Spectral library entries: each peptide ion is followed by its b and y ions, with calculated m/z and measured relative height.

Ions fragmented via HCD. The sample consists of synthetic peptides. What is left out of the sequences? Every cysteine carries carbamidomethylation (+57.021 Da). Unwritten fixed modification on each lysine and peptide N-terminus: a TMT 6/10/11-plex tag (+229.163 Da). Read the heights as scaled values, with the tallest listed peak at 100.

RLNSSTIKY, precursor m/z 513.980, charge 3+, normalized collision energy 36
[182.081, 15][y1] [193.639, 10][b1^2] [307.203, 7][b3^2] [350.719, 6][b4^2] [394.235, 14][b5^2]
[444.759, 24][b6^2] [501.301, 15][b7^2] [539.339, 100][y2] [652.423, 37][y3] [679.930, 6][b8^2]
[753.471, 26][y4] [787.462, 5][b5] [840.503, 19][y5] [888.510, 19][b6] [927.535, 6][y6]
[1001.594, 21][b7] [1041.578, 8][y7] [1154.662, 4][y8]

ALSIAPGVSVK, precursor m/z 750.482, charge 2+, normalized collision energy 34
[301.207, 27][b1] [376.276, 35][y1] [408.263, 4][y6^2] [414.291, 27][b2] [443.782, 1][y7^2]
[475.344, 10][y2] [500.324, 1][y8^2] [501.323, 44][b3] [562.376, 21][y3] [614.407, 47][b4]
[661.445, 4][y4] [685.445, 85][b5] [718.466, 7][y5] [815.519, 100][y6] [839.519, 5][b7]
[886.556, 42][y7] [938.587, 8][b8] [999.640, 10][y8] [1025.619, 6][b9] [1086.672, 16][y9]
[1124.688, 5][b10] [1199.756, 11][y10]

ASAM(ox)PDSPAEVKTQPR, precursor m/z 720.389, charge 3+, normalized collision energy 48
[175.119, 18][y1] [272.172, 33][y2] [301.207, 49][b1] [388.239, 63][b2] [400.230, 12][y3]
[429.772, 3][y5^2] [459.276, 100][b3] [479.306, 12][y6^2] [501.278, 16][y4] [543.827, 3][y7^2]
[579.346, 3][y8^2] [606.312, 15][b4] [627.872, 24][y9^2] [671.388, 27][y10^2] [728.901, 2][y11^2]
[777.428, 7][y12^2] [818.392, 2][b6] [858.536, 8][y5] [957.604, 7][y6] [1086.647, 5][y7]
[1157.684, 6][y8] [1254.737, 10][y9] [1341.769, 6][y10] [1456.796, 1][y11] [1553.849, 4][y12]

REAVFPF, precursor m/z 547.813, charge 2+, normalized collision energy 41
[166.086, 4][y1] [263.139, 100][y2] [343.213, 18][b4^2] [386.271, 7][b1] [416.748, 15][b5^2]
[515.314, 8][b2] [586.351, 23][b3] [685.419, 51][b4] [832.488, 23][b5]

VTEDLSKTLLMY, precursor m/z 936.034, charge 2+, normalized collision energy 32
[313.122, 1][y2] [329.239, 11][b1] [430.286, 3][b2] [559.329, 4][b3] [616.369, 11][b7^2]
[666.892, 24][b8^2] [674.356, 23][b4] [723.434, 57][b9^2] [779.976, 100][b10^2] [787.440, 5][b5]
[845.497, 59][b11^2] [874.472, 4][b6] [997.595, 3][y6] [1084.627, 6][y7] [1197.711, 12][y8]
[1231.730, 2][b7] [1312.738, 5][y9] [1332.777, 1][b8] [1441.781, 3][y10] [1542.829, 12][y11]
[1558.946, 1][b10]

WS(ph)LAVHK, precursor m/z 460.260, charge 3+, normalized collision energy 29
[257.171, 100][y2^2] [306.705, 19][y3^2] [342.224, 6][y4^2] [376.276, 42][y1] [398.766, 7][y5^2]
[416.250, 2][b1] [502.252, 1][b6^2] [513.335, 49][y2] [583.248, 2][b2] [612.403, 5][y3]
[696.332, 3][b3] [767.369, 9][b4] [866.438, 4][b5]

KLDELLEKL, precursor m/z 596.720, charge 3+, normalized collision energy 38
[294.218, 9][b1^2] [350.760, 6][b2^2] [408.273, 100][b3^2] [472.794, 48][b4^2] [487.310, 2][y6^2]
[489.360, 20][y2] [529.337, 34][b5^2] [585.879, 23][b6^2] [587.428, 3][b1] [618.402, 25][y3]
[650.400, 20][b7^2] [731.486, 18][y4] [844.570, 8][y5] [944.582, 4][b4] [973.613, 15][y6]
[1057.666, 3][b5] [1088.640, 3][y7] [1170.750, 3][b6] [1201.724, 3][y8] [1299.792, 3][b7]

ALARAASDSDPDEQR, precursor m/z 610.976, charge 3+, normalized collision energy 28
[175.119, 4][y1] [303.178, 19][y2] [321.218, 3][b4^2] [322.654, 1][y5^2] [432.220, 10][y3]
[493.285, 36][b8^2] [594.315, 100][b10^2] [644.300, 33][y5] [700.354, 13][b12^2] [764.876, 10][b13^2]
[828.905, 2][b14^2] [846.359, 4][y7]

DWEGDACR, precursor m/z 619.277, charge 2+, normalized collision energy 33
[175.119, 31][y1] [335.150, 3][y2] [345.197, 36][b1] [406.187, 100][y3] [521.214, 1][y4]
[531.276, 6][b2] [578.235, 12][y5] [660.319, 10][b3] [707.278, 2][y6] [717.341, 2][b4]
[832.367, 33][b5] [893.357, 11][y7] [903.405, 8][b6] [1063.435, 4][b7]

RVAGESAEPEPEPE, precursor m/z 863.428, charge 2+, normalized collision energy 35
[148.060, 2][y1] [245.113, 100][y2] [386.271, 2][b1] [450.759, 1][b7^2] [471.209, 8][y4]
[515.280, 10][b8^2] [563.806, 5][b9^2] [628.328, 13][b10^2] [676.854, 3][b11^2] [697.304, 2][y6]
[741.375, 9][b12^2] [742.441, 2][b5] [900.510, 2][b7] [1029.553, 11][b8] [1255.648, 7][b10]
[1481.743, 1][b12]

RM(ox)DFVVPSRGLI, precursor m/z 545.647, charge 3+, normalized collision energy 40
[132.102, 13][y1] [193.639, 9][b1^2] [245.186, 2][y2] [267.157, 2][b2^2] [321.700, 15][y6^2]
[324.670, 47][b3^2] [386.271, 2][b1] [398.205, 11][b4^2] [447.739, 9][b5^2] [458.309, 4][y4]
[497.273, 9][b6^2] [545.341, 11][y5] [642.393, 100][y6] [741.462, 23][y7] [840.530, 11][y8]
[894.471, 2][b5] [987.599, 28][y9] [1102.625, 4][y10]

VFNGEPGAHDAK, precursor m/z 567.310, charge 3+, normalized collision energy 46
[329.239, 67][b1] [350.203, 26][y4^2] [376.276, 42][y1] [385.722, 3][y5^2] [414.232, 3][y6^2]
[447.313, 100][y2] [462.759, 8][y7^2] [476.307, 40][b2] [562.340, 99][y3] [590.350, 43][b3]
[647.371, 49][b4] [699.399, 13][y4] [770.436, 4][y5] [776.414, 51][b5] [827.457, 6][y6]
[873.467, 6][b6] [924.510, 7][y7] [930.488, 12][b7] [1001.525, 5][b8]

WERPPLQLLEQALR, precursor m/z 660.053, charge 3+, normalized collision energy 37
[175.119, 100][y1] [288.203, 7][y2] [351.200, 23][b3^2] [359.240, 9][y3] [399.727, 2][b4^2]
[416.250, 18][b1] [487.299, 44][y4] [504.795, 7][b6^2] [545.292, 25][b2] [568.824, 32][b7^2]
[590.856, 4][y10^2] [616.341, 35][y5] [625.366, 42][b8^2] [639.382, 37][y11^2] [681.908, 46][b9^2]
[701.393, 12][b3] [717.433, 21][y12^2] [729.425, 49][y6] [746.430, 96][b10^2] [781.954, 14][y13^2]
[810.459, 98][b11^2] [842.509, 40][y7] [845.978, 75][b12^2] [902.520, 32][b13^2] [970.568, 33][y8]
[1008.583, 4][b6] [1083.652, 9][y9] [1136.641, 2][b7] [1180.705, 12][y10] [1249.725, 4][b8]
[1277.758, 39][y11] [1491.852, 4][b10] [1619.911, 2][b11]

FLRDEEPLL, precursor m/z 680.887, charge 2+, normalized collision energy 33
[132.102, 5][y1] [245.186, 9][y2] [342.239, 36][y3] [377.239, 8][b1] [381.229, 36][b4^2]
[445.750, 29][b5^2] [471.281, 2][y4] [490.323, 5][b2] [510.272, 100][b6^2] [558.798, 64][b7^2]
[615.340, 82][b8^2] [646.424, 2][b3] [761.451, 4][b4] [871.452, 2][y7] [890.493, 4][b5]
[984.536, 4][y8] [1019.536, 14][b6] [1229.673, 2][b8]